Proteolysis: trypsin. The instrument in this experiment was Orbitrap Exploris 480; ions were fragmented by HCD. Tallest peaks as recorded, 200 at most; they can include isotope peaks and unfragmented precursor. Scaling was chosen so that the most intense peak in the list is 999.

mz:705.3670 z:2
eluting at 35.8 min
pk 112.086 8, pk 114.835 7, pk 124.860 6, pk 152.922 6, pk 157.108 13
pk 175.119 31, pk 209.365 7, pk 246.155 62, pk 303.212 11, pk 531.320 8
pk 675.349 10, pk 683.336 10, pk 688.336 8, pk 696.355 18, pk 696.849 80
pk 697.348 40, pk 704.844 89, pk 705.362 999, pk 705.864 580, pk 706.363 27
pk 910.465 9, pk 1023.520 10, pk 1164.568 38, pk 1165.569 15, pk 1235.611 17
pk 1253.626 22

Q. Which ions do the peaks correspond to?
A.
y1: 175.119
y2: 246.155
y6: 683.336
y9: 910.465
y10: 1023.520
y12: 1253.626
b11: 1164.568
b12: 1235.611
y1-H2O: 157.108
parent-H2O²⁺: 696.355
parent-NH3²⁺: 696.849
parent²⁺: 705.362
immonium R-NH3: 112.086
parent-NH3²⁺ 13C: 697.348
parent²⁺ 13C: 705.864
parent²⁺ 13C2: 706.363
b11 13C: 1165.569

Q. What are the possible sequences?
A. RTELGGLHNGEAR
Confidence in the match: 98%

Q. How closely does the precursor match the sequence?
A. The error is +1.6 ppm relative to the theoretical m/z of 705.3658.